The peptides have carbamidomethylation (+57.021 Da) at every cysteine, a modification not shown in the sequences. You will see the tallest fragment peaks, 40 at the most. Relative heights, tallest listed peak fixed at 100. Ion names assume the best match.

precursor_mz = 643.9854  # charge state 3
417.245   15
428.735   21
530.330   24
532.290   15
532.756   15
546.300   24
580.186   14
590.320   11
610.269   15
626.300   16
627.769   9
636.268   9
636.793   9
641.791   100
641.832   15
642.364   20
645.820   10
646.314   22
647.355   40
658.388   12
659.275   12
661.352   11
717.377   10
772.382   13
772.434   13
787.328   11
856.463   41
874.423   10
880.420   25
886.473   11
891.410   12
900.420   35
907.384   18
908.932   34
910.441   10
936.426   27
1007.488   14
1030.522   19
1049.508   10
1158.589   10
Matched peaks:
417.245 → y3
530.330 → y4
658.388 → y5
772.434 → y6
886.473 → y7
1030.522 → y9
1158.589 → y10
772.382 → y13(2+)
880.420 → y15(2+)
908.932 → y16(2+)
900.420 → b8
Best hit: IGTDTHFQGSNNQLLER
Probability: 0.99
Calculated mass: 1928.9341 Da; Error: +0.2 ppm; Backbone bonds with an ion: 10 of 16; Neutral mass: 1928.934 Da; Residues the ladder does not order: T3-D4, T5-F7, G9-S10, L15-R17

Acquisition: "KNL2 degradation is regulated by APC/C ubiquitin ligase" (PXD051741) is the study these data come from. The sample was sourced from Arabidopsis thaliana. Conditions of this sample: extract: IgG bead affinity purification, in-gel tryptic digest. Protease for the digest: trypsin. The instrument used was maXis.